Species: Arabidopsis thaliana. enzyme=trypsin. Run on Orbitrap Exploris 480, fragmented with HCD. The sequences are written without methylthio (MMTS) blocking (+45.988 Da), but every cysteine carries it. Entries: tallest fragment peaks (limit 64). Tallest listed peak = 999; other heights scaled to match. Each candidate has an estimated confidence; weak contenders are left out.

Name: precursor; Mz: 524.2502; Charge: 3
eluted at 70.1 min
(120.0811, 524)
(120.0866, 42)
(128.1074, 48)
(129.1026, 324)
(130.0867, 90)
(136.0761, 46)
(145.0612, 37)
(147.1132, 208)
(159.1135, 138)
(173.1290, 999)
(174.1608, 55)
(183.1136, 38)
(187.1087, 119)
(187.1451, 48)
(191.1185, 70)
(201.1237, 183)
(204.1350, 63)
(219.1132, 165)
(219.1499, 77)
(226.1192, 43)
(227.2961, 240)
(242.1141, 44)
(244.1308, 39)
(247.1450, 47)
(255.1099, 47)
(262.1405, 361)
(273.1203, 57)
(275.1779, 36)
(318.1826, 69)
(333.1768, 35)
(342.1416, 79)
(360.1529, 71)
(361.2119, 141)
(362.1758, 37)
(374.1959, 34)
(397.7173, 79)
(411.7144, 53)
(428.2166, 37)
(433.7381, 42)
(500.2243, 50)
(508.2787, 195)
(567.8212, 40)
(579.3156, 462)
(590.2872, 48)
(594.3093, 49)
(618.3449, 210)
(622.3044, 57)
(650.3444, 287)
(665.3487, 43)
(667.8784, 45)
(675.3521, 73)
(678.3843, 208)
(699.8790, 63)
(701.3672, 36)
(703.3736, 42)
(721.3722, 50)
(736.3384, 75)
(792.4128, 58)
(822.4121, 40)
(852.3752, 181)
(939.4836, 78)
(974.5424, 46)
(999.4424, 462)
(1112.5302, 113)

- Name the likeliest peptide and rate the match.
  VSGNTIFCLDRDGK
Est. probability: 99%

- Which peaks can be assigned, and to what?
  147.1132 y1 +K | 204.1350 y2 +G | 590.2872 y5 +DRD | 703.3736 y6 +L | 852.3752 y7 +C | 999.4424 y8 +F | 500.2243 y8++ | 1112.5302 y9 +I | 736.3384 y13++ | 187.1087 b2 +VS | 244.1308 b3 +G | 129.1026 y1-H2O | 130.0867 y1-NH3 | 226.1192 b3-H2O | 701.3672 b7-H2O | 159.1135 a2 | 255.1099 internal GNT-H2O | 273.1203 internal GNT | 360.1529 internal SGNT | 120.0811 F immonium